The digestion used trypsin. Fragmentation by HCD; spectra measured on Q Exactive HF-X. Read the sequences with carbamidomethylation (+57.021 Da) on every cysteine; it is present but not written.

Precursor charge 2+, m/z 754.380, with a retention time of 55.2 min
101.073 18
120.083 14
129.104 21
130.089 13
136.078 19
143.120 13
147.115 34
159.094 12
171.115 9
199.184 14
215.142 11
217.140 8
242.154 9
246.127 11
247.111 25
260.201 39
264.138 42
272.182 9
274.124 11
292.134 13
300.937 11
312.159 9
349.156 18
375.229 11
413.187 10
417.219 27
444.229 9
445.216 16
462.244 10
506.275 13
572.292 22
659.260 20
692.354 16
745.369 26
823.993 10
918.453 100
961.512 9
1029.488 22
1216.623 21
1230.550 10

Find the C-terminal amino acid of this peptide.
K, that is, lysine.

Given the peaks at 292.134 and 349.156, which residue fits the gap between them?
Difference 57.022, in line with glycine (G) (residue mass 57.021).

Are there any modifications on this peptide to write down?
The answer is no.

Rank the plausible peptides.
QYGLQPEWMDLK
Certainty: almost certain

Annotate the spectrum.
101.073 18 a1
120.083 14 ?
129.104 21 y1-H2O
130.089 13 y1-NH3
136.078 19 immonium Y
143.120 13 int. GL-CO
147.115 34 y1
159.094 12 immonium W
171.115 9 int. GL
199.184 14 ?
215.142 11 ?
217.140 8 ?
242.154 9 int. LQ
246.127 11 ?
247.111 25 ?
260.201 39 y2
264.138 42 a2
272.182 9 ?
274.124 11 b2-H2O
292.134 13 b2
300.937 11 ?
312.159 9 ?
349.156 18 b3
375.229 11 y3
413.187 10 int. PEW
417.219 27 ?
444.229 9 b4-H2O
445.216 16 b4-NH3
462.244 10 b4
506.275 13 y4
572.292 22 b5-H2O
659.260 20 int. PEWMD
692.354 16 y5
745.369 26 precursor-H2O²⁺
823.993 10 ?
918.453 100 y7
961.512 9 ?
1029.488 22 y8-NH3
1216.623 21 y10
1230.550 10 b10-H2O

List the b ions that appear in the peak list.
b2, b3 and b4.